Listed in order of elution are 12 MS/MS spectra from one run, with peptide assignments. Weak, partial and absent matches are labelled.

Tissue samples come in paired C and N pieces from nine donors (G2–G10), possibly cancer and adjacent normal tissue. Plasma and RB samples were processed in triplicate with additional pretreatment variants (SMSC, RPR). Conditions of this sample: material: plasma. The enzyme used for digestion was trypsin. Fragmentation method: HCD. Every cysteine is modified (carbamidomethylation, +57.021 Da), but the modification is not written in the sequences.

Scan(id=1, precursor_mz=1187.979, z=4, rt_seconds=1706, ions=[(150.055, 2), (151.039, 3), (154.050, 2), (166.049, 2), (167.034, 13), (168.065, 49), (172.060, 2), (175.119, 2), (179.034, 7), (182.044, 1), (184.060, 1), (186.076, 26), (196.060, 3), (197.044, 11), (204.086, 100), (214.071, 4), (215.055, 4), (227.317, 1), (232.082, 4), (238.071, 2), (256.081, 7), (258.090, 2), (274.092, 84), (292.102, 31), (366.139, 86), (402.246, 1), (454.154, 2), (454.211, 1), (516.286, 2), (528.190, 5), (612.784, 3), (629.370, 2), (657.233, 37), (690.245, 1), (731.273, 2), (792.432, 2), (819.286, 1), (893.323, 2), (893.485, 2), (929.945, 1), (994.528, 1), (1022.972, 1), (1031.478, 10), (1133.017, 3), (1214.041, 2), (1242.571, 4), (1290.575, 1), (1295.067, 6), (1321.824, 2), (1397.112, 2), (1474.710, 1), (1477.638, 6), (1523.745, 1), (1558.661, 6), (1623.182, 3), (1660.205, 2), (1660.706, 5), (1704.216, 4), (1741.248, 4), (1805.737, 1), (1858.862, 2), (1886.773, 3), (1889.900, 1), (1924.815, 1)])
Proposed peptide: no reliable match

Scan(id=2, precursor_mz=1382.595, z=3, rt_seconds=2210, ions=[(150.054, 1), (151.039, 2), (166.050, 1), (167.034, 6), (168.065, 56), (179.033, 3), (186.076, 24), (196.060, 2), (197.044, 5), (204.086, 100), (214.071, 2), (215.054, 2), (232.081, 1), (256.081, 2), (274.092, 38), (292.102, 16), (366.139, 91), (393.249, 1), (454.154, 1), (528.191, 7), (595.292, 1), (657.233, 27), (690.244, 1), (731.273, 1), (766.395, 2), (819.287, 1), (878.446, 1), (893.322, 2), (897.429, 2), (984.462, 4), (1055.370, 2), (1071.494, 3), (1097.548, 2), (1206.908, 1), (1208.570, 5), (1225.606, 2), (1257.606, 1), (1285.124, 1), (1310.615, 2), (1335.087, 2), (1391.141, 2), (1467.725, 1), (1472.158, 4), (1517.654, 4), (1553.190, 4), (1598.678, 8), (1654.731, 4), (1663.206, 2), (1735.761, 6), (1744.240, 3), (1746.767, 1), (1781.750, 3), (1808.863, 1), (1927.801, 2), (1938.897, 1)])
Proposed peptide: TLNQSSDELQLSMGNAMFVK with an N-glycan of about 1931 Da, composition not settled, taking the precursor as the M+2 isotope peak
Certainty: highly likely, 90%
Marked peaks: 204.086: ox HexNAc, 366.139: ox HexHexNAc, 168.065: ox HexNAc-2H2O, 186.076: ox HexNAc-H2O, 528.191: ox Hex2HexNAc, 1208.570: y_11-17, 984.462: y_9, 1553.190: Y5^2+, 1472.158: Y4^2+, 1097.548: y_10, 766.395: y_7, 1391.141: Y3^2+, 1225.606: y_11, 897.429: y_8, 393.249: y_3, 1467.725: y_13

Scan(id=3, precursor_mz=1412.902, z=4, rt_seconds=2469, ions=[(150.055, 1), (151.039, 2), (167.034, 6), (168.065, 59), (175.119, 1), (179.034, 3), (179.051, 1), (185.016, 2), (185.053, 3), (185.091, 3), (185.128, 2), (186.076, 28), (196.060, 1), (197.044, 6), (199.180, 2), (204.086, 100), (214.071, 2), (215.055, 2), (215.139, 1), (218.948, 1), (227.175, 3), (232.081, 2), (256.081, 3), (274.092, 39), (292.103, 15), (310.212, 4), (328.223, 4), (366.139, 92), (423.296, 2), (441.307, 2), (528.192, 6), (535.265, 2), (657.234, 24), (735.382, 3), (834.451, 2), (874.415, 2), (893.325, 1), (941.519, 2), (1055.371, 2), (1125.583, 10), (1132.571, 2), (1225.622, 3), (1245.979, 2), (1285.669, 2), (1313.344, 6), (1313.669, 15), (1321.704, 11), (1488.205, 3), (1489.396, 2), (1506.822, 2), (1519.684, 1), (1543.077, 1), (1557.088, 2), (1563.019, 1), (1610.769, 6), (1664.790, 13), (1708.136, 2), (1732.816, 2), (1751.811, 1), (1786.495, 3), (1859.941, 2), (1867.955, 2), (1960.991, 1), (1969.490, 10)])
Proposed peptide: IITILEEEMN(HexNAc4Hex5NeuAc1)VSVCGLYTYGKPVPGHVTVSICR
Certainty: highly likely, 90%
Marked peaks: 204.086: ox HexNAc, 366.139: ox HexHexNAc, 168.065: ox HexNAc-2H2O, 274.092: ox NeuAc-H2O, 186.076: ox HexNAc-H2O, 657.234: ox HexHexNAcNeuAc, 292.103: ox NeuAc, 1321.704: y_12, 1125.583: y_10, 1969.490: Y1^2+, 528.192: ox Hex2HexNAc, 328.223: b_3, 310.212: b_3-18, 1225.622: y_22^2+, 735.382: y_6, 227.175: b_2, 1867.955: Y0^2+, 199.180: a_2, 423.296: b_4-18, 1285.669: b_11, 535.265: y_4, 441.307: b_4, 1506.822: y_14, 834.451: y_7, 1132.571: y_20^2+, 941.519: b_8, 215.139: int. IT, 175.119: y_1, 1543.077: Y5^3+

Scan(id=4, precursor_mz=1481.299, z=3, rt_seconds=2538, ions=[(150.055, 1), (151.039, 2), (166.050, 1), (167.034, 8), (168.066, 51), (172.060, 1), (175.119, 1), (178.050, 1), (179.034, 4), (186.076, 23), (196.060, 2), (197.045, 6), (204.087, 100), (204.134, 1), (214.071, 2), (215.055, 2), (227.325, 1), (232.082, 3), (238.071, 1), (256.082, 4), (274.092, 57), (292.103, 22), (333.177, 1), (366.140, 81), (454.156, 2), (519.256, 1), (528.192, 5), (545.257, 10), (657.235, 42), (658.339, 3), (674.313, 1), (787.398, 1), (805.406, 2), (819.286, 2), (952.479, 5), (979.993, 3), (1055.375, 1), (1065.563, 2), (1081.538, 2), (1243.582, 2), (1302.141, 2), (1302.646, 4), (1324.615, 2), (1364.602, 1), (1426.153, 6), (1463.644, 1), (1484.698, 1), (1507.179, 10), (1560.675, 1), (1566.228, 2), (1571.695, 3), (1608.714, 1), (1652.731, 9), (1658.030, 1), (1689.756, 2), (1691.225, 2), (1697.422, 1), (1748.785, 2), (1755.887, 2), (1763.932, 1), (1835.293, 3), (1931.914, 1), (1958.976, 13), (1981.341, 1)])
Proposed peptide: YLGN(HexNAc7Hex6NeuAc1)ATAIFFLPDEGK at M+1
Certainty: highly likely, 90%
Marked peaks: 204.087: ox HexNAc, 366.140: ox HexHexNAc, 274.092: ox NeuAc-H2O, 168.066: ox HexNAc-2H2O, 657.235: ox HexHexNAcNeuAc, 186.076: ox HexNAc-H2O, 292.103: ox NeuAc, 1958.976: Y1, 545.257: y_5, 528.192: ox Hex2HexNAc, 952.479: y_8, 979.993: Y1^2+, 658.339: y_6, 805.406: y_7, 1081.538: b_10-17, 1324.615: Y5^2+, 1755.887: Y0, 1243.582: Y4^2+, 1065.563: y_9, 787.398: b_8-17, 333.177: y_3, 204.134: y_2, 519.256: b_5, 674.313: b_7-17

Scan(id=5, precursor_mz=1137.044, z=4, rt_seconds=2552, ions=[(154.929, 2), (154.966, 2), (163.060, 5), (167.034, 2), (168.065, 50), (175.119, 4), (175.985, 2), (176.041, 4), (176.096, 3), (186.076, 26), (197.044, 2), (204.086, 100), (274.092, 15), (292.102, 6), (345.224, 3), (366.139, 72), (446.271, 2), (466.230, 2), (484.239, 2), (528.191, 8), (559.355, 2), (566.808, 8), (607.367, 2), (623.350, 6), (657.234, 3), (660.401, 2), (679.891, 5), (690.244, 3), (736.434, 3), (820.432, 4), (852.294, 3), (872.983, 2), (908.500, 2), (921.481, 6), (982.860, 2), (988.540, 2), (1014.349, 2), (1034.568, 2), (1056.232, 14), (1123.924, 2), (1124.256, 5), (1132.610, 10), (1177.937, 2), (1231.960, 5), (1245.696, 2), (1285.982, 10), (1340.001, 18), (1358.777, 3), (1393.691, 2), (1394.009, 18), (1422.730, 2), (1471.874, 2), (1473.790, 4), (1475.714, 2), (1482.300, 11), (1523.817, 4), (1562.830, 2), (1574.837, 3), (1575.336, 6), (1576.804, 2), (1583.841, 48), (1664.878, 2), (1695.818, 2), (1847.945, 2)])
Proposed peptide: LSLHRPALEDLLLGSEANLTCTLTGLR plus an N-glycan near 1582 Da; its composition is open
Certainty: highly likely, 90%
Marked peaks: 204.086: ox HexNAc, 366.139: ox HexHexNAc, 168.065: ox HexNAc-2H2O, 1583.841: Y1^2+, 186.076: ox HexNAc-H2O, 1056.232: Y1^3+, 1482.300: Y0^2+, 1132.610: b_10, 1285.982: Y5^3+, 528.191: ox Hex2HexNAc, 566.808: b_10^2+, 623.350: b_11^2+, 921.481: y_8, 1124.256: Y2^3+ M+1, 1231.960: Y4^3+, 679.891: b_12^2+, 820.432: y_7, 175.119: y_1, 1358.777: b_12, 345.224: y_3, 736.434: b_13^2+, 1177.937: Y3^3+, 1123.924: Y2^3+, 660.401: y_6, 872.983: b_16^2+, 607.367: b_5, 1034.568: y_9, 908.500: b_17^2+, 446.271: y_4, 1471.874: b_13, 1245.696: b_11, 1475.714: y_14-17, 559.355: y_5, 988.540: Y0^3+

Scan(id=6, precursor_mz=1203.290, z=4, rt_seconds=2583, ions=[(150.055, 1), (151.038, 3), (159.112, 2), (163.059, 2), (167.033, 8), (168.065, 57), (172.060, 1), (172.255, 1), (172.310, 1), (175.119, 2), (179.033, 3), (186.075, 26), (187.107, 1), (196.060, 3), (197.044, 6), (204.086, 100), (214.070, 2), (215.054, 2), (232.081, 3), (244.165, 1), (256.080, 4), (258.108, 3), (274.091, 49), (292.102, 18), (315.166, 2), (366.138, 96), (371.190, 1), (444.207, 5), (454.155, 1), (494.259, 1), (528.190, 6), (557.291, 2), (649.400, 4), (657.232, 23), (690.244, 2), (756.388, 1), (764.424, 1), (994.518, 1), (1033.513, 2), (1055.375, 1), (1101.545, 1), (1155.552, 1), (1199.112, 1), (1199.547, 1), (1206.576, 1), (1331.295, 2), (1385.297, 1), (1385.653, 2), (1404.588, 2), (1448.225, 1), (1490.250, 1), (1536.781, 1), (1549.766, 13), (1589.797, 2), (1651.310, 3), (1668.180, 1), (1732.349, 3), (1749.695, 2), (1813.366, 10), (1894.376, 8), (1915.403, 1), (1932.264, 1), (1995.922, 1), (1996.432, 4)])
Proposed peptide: SVQEIQATFFYFTPN(HexNAc4Hex5NeuAc1)KTEDTIFLR at M+1
Certainty: highly likely, 90%
Marked peaks: 204.086: ox HexNAc, 366.138: ox HexHexNAc, 168.065: ox HexNAc-2H2O, 274.091: ox NeuAc-H2O, 186.075: ox HexNAc-H2O, 657.232: ox HexHexNAcNeuAc, 292.102: ox NeuAc, 1549.766: Y1^2+, 1813.366: Y4^2+, 1894.376: Y5^2+, 528.190: ox Hex2HexNAc, 444.207: b_4, 649.400: y_5, 1651.310: Y2^2+, 258.108: int. QE, 175.119: y_1, 315.166: b_3, 1033.513: Y1^3+, 557.291: b_5, 159.112: a_2, 371.190: int. QEI, 187.107: b_2, 994.518: y_8, 1448.225: Y0^2+, 764.424: y_6, 756.388: b_7

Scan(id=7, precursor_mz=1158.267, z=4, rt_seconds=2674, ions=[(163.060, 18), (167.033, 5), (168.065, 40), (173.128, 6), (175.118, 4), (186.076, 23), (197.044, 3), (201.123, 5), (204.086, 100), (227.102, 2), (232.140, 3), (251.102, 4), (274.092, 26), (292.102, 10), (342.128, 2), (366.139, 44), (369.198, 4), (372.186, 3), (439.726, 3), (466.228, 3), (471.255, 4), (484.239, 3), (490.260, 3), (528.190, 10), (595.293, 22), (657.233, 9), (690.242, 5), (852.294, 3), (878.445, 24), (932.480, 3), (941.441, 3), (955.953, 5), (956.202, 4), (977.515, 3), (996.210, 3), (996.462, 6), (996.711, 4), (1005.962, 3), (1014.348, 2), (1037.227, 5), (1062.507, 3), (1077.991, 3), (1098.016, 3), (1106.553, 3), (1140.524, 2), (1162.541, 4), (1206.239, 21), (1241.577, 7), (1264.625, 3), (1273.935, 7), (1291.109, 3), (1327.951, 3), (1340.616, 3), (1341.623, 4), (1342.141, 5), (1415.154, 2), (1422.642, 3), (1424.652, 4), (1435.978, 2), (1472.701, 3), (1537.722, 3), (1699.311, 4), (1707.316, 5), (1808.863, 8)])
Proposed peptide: SLGNVNFTVSAEALESQELCGTEVPSVPEHGR with an N-glycan of about 1216 Da, composition not settled
Certainty: highly likely, 90%
Marked peaks: 204.086: ox HexNAc, 366.139: ox HexHexNAc, 168.065: ox HexNAc-2H2O, 878.445: y_8, 186.076: ox HexNAc-H2O, 595.293: y_5, 1206.239: Y1^3+, 528.190: ox Hex2HexNAc, 1808.863: Y1^2+, 1241.577: y_23^2+, 1273.935: Y2^3+, 996.462: Y3^4+ M+1, 173.128: a_2, 1707.316: Y0^2+, 201.123: b_2, 1424.652: y_13, 471.255: b_5, 1341.623: y_25^2+, 175.118: y_1, 369.198: y_3, 996.711: Y3^4+ M+2, 1162.541: y_21^2+, 941.441: y_17^2+, 439.726: y_8^2+, 1327.951: Y3^3+, 1098.016: y_20^2+, 232.140: y_2, 1005.962: y_18^2+, 1264.625: y_12, 1062.507: y_19^2+, 372.186: b_4, 977.515: y_9, 996.210: Y3^4+, 1291.109: y_24^2+, 1106.553: y_10, 932.480: b_9, 227.102: int. PE, 1435.978: Y5^3+

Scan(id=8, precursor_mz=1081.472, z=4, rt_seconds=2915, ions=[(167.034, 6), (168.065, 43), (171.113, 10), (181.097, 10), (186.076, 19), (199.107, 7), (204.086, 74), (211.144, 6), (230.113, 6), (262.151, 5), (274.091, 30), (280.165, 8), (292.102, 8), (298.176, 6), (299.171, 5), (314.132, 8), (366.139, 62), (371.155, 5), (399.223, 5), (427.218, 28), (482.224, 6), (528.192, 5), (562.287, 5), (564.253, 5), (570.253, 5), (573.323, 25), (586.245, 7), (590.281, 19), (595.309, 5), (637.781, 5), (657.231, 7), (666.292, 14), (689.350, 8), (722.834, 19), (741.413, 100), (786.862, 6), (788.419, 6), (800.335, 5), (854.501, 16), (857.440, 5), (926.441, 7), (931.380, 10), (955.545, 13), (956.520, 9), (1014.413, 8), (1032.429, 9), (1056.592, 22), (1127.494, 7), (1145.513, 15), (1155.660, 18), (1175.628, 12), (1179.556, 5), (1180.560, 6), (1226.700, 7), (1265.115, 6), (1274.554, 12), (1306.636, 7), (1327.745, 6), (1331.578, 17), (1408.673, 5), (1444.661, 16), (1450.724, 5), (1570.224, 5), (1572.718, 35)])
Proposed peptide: no peptide assigned

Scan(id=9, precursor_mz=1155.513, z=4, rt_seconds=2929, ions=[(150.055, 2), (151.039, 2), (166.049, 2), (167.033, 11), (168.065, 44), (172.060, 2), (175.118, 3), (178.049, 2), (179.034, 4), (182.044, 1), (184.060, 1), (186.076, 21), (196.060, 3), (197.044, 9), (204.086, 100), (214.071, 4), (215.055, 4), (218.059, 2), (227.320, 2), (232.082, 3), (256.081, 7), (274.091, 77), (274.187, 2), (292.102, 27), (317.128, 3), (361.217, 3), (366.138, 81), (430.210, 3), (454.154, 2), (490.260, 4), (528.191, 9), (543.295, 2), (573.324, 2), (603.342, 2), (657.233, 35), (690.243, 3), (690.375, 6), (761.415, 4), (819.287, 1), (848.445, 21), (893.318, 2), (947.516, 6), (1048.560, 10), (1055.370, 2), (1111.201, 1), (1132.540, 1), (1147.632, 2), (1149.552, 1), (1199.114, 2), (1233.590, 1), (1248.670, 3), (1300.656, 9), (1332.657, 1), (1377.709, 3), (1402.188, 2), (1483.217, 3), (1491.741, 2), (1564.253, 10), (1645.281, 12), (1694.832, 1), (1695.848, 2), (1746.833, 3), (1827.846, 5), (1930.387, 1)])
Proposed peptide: GCVLLSYLNETVTVSASLESVR plus an N-glycan near 2222 Da; its composition is open
Certainty: highly likely, 90%
Marked peaks: 204.086: ox HexNAc, 366.138: ox HexHexNAc, 274.091: ox NeuAc-H2O, 168.065: ox HexNAc-2H2O, 657.233: ox HexHexNAcNeuAc, 292.102: ox NeuAc, 848.445: y_8, 186.076: ox HexNAc-H2O, 1645.281: Y5^2+, 1564.253: Y4^2+, 1048.560: y_10, 1300.656: Y1^2+, 528.191: ox Hex2HexNAc, 690.375: y_6, 947.516: y_9, 761.415: y_7, 490.260: y_4, 1248.670: y_12, 361.217: y_3, 175.118: y_1, 317.128: b_3, 430.210: b_4, 1483.217: Y3^2+, 1377.709: y_13, 603.342: y_5, 1199.114: Y0^2+, 1491.741: y_14, 1147.632: y_11, 1402.188: Y2^2+, 543.295: b_5, 218.059: b_2, 274.187: y_2, 1149.552: b_10, 1132.540: b_10-17, 1233.590: b_11-17, 1332.657: b_12-17

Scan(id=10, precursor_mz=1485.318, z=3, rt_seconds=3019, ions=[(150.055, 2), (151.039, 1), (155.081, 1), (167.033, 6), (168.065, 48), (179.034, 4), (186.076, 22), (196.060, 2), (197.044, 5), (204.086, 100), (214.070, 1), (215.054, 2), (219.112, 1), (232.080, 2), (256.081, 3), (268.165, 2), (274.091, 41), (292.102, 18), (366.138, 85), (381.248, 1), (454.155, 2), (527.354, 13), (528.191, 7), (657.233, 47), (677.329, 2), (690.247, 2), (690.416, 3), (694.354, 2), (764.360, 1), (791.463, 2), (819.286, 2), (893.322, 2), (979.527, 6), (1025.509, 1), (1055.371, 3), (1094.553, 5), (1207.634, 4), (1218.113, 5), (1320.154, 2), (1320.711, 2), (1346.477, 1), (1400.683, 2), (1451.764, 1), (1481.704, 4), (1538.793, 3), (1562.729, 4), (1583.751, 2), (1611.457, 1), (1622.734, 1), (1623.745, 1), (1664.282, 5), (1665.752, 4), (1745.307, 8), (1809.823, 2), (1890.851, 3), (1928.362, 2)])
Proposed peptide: AFITNFSMIIDGMTYPGIIK plus an N-glycan near 2222 Da; its composition is open
Certainty: highly likely, 90%
Marked peaks: 204.086: ox HexNAc, 366.138: ox HexHexNAc, 168.065: ox HexNAc-2H2O, 657.233: ox HexHexNAcNeuAc, 274.091: ox NeuAc-H2O, 186.076: ox HexNAc-H2O, 292.102: ox NeuAc, 527.354: y_5, 528.191: ox Hex2HexNAc, 979.527: y_9, 1218.113: Y1^2+, 1094.553: y_10, 1207.634: y_11, 1481.704: Y4^2+, 1562.729: Y5^2+, 690.416: y_6, 1538.793: y_14, 1320.711: y_12, 791.463: y_7, 268.165: int. PGI, 694.354: b_6, 1400.683: Y3^2+, 677.329: b_6-17, 1451.764: y_13, 155.081: int. PG, 1025.509: b_9, 381.248: int. PGII, 764.360: b_7-17, 219.112: b_2

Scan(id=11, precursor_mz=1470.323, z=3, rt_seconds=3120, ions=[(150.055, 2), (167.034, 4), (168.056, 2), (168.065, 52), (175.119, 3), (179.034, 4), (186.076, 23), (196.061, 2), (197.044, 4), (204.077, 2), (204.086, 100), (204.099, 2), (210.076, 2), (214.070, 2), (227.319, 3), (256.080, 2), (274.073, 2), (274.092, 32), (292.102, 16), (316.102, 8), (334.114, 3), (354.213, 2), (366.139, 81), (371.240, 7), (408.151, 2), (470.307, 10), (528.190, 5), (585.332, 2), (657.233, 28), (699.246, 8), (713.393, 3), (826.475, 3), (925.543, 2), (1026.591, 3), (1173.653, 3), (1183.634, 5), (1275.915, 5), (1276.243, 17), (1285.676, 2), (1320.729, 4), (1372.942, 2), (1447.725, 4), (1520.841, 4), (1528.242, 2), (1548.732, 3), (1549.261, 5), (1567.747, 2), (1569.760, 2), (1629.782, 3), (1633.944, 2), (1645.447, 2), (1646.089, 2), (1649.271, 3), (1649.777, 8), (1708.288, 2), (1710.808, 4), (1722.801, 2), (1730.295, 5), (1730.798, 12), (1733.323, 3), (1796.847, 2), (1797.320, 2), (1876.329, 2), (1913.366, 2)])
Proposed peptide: VSN(HexNAc5Hex4NeuAc2)QTLSLFFTVLQDVPVR
Certainty: highly likely, 90%
Marked peaks: 204.086: ox HexNAc, 366.139: ox HexHexNAc, 168.065: ox HexNAc-2H2O, 274.092: ox NeuAc-H2O, 657.233: ox HexHexNAcNeuAc, 186.076: ox HexNAc-H2O, 292.102: ox NeuAc, 470.307: y_4, 371.240: y_3, 1183.634: Y1^2+, 528.190: ox Hex2HexNAc, 1320.729: y_11, 1520.841: y_13, 1173.653: y_10, 1026.591: y_9, 826.475: y_7, 175.119: y_1, 713.393: y_6, 585.332: y_5, 925.543: y_8, 1528.242: Y5^2+, 354.213: y_3-17

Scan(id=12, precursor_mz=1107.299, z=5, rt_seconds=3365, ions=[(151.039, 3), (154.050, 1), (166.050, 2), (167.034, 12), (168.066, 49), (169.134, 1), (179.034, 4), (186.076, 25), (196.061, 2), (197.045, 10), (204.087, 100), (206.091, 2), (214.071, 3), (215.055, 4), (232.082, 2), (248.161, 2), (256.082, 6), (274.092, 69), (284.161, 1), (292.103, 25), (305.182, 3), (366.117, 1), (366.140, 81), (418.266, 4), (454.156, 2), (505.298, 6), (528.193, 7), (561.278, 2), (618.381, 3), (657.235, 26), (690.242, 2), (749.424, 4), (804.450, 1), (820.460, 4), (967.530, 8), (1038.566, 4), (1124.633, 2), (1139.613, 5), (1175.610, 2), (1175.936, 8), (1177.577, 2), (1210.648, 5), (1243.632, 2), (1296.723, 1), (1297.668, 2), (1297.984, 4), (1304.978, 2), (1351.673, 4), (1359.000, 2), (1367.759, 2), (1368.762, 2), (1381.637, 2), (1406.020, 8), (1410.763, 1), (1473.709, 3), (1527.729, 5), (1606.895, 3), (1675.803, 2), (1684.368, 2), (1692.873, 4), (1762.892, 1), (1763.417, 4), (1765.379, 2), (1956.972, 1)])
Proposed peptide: unknown